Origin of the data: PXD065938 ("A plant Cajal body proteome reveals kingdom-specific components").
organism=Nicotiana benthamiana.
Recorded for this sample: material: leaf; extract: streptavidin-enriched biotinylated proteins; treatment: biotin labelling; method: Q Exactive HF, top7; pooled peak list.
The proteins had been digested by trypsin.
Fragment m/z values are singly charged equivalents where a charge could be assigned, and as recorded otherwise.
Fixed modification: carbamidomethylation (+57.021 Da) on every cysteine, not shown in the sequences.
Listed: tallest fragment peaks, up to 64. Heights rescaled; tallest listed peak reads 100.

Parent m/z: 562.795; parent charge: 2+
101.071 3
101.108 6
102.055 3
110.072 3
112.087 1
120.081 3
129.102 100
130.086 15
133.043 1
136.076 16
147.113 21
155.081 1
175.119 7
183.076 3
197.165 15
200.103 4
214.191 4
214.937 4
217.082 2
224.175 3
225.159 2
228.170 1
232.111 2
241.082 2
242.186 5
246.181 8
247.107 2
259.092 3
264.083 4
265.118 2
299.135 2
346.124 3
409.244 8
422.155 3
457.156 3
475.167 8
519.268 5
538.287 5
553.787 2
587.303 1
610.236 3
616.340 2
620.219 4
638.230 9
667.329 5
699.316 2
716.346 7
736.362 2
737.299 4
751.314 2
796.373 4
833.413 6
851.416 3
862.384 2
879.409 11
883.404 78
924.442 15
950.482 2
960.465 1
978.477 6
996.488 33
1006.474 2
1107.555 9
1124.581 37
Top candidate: KISEEEYVK
Match confidence: firm
Modified residues: none; Molecular formula: C50H81N11O18; Intensity explained: 77%; Bond coverage: 8 of 8; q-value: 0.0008
Matched peaks: {"a1": 101.108, "Imm-E": 102.055, "y1-H2O": 129.102, "y1-NH3": 130.086, "Imm-Y": 136.076, "y1": 147.113, "a2": 214.191, "internal SE": 217.082, "b2-H2O": 224.175, "b2-NH3": 225.159, "y2-H2O": 228.170, "internal EE-H2O": 241.082, "b2": 242.186, "y2": 246.181, "internal EE": 259.092, "internal SEE": 346.124, "y3": 409.244, "internal EEY": 422.155, "internal SEEE": 475.167, "y4": 538.287, "precursor-H2O++": 553.787, "b5": 587.303, "y5": 667.329, "b6-NH3": 699.316, "b6": 716.346, "y6": 796.373, "a7": 851.416, "b7-NH3": 862.384, "b7": 879.409, "y7": 883.404, "a8": 950.482, "b8-H2O": 960.465, "b8": 978.477, "y8": 996.488, "precursor": 1124.581}